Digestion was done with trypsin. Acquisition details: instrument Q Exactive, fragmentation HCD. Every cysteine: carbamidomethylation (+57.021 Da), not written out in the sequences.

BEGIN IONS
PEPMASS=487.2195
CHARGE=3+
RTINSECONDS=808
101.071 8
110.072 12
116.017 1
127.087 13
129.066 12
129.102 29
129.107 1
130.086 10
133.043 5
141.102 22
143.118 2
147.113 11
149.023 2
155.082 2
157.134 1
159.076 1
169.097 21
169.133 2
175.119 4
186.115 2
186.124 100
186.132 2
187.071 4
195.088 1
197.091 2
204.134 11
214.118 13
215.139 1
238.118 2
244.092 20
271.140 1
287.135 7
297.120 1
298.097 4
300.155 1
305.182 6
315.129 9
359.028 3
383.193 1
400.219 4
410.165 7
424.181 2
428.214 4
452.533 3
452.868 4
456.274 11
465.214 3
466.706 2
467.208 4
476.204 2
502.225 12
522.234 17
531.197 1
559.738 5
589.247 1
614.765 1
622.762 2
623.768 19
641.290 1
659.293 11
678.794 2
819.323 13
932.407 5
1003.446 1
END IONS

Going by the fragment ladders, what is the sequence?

The 3+ precursor ion, m/z 487.2195, has neutral mass 1458.637 Da.

The y-ion series, read from the C-terminus, with a start of 19.018 (water plus a proton):
y1 147.113: +128.095 = K
y2 204.134: +57.021 = G
y3 305.182: +101.048 = T
y4 465.214: +160.032 = C(+57.02)
y5 522.234: +57.020 = G
y6 659.293: +137.059 = H
y7 819.323: +160.030 = C(+57.02)
y8 932.407: +113.084 = L/I
y9 1003.446: +71.039 = A
The last y ion falls 456.20 short of MH+, which corresponds to residues not identified by this step

b ions, from the N-terminus, starting at a proton (1.007):
b2 214.118: +213.111 = possibly G + R, or N + V
b3 271.140: +57.022 = G

From b 271.140, y 1003.446 and the neutral mass: 186.07 = possibly W, or A + D, or E + G

That gives [213.111]G[186.07]ALCHGCTGK; these steps do not settle the rest. L is written for L/I.

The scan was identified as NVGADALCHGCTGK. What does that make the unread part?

213.111 = NV (calculated 213.111)
186.07 = AD (calculated 186.064)
Total: 1458.634 Da calculated, 1458.637 Da from the precursor.

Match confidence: 0.99
Peak assignments:
- 147.113: y1
- 204.134: y2
- 305.182: y3
- 465.214: y4
- 522.234: y5
- 659.293: y6
- 819.323: y7
- 410.165: y7 2+
- 932.407: y8
- 466.706: y8 2+
- 1003.446: y9
- 502.225: y9 2+
- 559.738: y10 2+
- 623.768: y12 2+
- 214.118: b2
- 271.140: b3
- 129.102: y1-H2O
- 130.086: y1-NH3
- 614.765: y12-H2O 2+
- 197.091: b2-NH3
- 186.124: a2
- 101.071: internal-GA-CO
- 129.066: internal-GA
- 159.076: internal-TG
- 187.071: internal-AD
- 195.088: internal-HG
- 244.092: internal-GAD
- 298.097: internal-CH
- 300.155: internal-DAL
- 315.129: internal-GADA
- 110.072: Imm-H
- 133.043: Imm-C(cam)